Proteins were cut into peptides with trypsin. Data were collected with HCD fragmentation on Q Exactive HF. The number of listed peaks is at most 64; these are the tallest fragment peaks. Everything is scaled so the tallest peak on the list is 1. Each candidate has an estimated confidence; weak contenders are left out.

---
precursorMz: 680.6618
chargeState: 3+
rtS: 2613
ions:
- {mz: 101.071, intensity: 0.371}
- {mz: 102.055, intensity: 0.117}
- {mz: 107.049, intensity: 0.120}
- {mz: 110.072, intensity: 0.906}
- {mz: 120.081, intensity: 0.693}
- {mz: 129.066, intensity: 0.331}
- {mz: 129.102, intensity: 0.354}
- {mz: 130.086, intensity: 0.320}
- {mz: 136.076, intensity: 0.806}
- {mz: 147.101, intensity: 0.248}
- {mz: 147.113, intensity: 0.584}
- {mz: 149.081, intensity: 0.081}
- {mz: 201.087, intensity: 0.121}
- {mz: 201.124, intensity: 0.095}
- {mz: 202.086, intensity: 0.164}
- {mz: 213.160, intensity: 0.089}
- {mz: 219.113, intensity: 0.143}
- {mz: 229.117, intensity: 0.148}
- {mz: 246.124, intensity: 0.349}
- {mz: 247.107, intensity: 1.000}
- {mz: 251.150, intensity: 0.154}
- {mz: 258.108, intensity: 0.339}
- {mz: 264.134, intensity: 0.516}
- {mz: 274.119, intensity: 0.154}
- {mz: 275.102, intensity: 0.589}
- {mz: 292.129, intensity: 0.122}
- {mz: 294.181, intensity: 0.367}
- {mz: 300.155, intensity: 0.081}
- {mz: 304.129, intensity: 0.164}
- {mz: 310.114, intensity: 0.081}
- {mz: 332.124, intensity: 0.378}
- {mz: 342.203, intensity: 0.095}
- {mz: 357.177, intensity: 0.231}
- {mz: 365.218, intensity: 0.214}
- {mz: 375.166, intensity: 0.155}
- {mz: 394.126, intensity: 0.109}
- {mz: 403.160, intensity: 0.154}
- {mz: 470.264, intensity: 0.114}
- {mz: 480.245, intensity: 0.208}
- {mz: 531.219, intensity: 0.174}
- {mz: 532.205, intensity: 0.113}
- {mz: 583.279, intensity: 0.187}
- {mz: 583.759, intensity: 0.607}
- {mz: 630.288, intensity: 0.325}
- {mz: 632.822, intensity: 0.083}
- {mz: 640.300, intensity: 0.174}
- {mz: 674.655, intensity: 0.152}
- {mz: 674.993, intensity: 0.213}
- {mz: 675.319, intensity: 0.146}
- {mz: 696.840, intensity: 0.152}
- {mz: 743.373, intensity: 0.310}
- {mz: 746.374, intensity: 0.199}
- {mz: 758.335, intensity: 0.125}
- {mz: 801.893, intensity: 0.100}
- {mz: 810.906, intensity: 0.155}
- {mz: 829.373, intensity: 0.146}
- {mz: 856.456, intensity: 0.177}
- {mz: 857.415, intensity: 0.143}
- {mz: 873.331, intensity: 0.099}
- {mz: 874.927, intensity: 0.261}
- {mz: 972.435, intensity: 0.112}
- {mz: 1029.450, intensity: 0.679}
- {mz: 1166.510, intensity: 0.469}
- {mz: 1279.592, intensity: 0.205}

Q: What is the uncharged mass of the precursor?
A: 2038.964 Da, i.e. (m/z − 1.00728) × 3.

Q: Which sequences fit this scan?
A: QYGAEVILHGDVYDDAFK [near certain]

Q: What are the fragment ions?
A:
147.11 → y1
294.18 → y2
365.22 → y3
480.25 → y4
758.34 → y6
972.44 → y8
1029.45 → y9
1166.51 → y10
583.76 → y10++
1279.59 → y11
640.30 → y11++
696.84 → y12++
746.37 → y13++
810.91 → y14++
874.93 → y16++
292.13 → b2
129.10 → y1-H2O
130.09 → y1-NH3
801.89 → y14-H2O++
274.12 → b2-H2O
275.10 → b2-NH3
332.12 → b3-NH3
403.16 → b4-NH3
531.22 → b5-H2O
532.21 → b5-NH3
630.29 → b6-H2O
743.37 → b7-H2O
856.46 → b8-H2O
583.28 → b11-H2O++
632.82 → b12-H2O++
829.37 → b15-H2O++
101.07 → a1
264.13 → a2
674.66 → prec-H2O+++
129.07 → internal GA
201.09 → internal AE
201.12 → internal EV-CO
213.16 → internal VI
219.11 → internal AF
229.12 → internal EV
251.15 → internal LH
258.11 → internal GAE
300.16 → internal AEV
310.11 → internal HGD
342.20 → internal EVI
357.18 → internal GAEV
394.13 → internal YDD
102.06 → immonium E
110.07 → immonium H
120.08 → immonium F
136.08 → immonium Y
674.99 → prec-H2O+++ isotope

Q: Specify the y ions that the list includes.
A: y1, y2, y3, y4, y6, y8, y9, y10, y11, y12, y13, y14 and y16.